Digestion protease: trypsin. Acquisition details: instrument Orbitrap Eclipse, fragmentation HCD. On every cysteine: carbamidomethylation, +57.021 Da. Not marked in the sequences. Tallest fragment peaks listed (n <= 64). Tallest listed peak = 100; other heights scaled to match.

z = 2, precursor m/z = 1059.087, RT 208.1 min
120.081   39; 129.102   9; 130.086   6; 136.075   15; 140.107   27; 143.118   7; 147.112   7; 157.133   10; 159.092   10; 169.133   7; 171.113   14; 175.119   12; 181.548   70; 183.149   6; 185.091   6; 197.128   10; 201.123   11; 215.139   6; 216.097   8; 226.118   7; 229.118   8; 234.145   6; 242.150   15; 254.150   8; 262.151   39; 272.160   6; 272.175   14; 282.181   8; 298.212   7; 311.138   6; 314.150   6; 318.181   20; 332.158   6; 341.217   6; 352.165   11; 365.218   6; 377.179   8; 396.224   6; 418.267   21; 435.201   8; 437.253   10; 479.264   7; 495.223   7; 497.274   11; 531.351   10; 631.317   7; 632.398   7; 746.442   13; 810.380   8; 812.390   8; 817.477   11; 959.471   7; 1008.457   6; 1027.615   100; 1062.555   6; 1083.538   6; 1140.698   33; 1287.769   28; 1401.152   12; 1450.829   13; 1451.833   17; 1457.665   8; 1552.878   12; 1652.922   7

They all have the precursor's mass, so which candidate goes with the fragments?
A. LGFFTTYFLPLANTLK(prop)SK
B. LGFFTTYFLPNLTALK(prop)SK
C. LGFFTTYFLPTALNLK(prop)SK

A, i.e. LGFFTTYFLPLANTLK(prop)SK. The b and y ions that match come to 14 for A, 11 for B and 11 for C.

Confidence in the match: 90%
Fragment ions: Imm-F (120.081); y1-18 (129.102); y1-17 (130.086); Imm-Y (136.075); a2 (143.118); y1 (147.112); b2 (171.113); int. TL-18 (197.128); int. TL (215.139); int. NT (216.097); y2 (234.145); int. K(prop)S-18 (254.150); int. K(prop)S (272.160); int. PLA (282.181); int. LK(prop) (298.212); int. YF (311.138); b3 (318.181); int. GFF (352.165); int. PLAN (396.224); y3 (418.267); int. PLANT (497.274); y4 (531.351); y5 (632.398); y6 (746.442); b7-18 (812.390); y7 (817.477); b8-18 (959.471); y9 (1027.615); y10 (1140.698); y11 (1287.769); y12 (1450.829); y12 M+1 (1451.833); y14 (1652.922)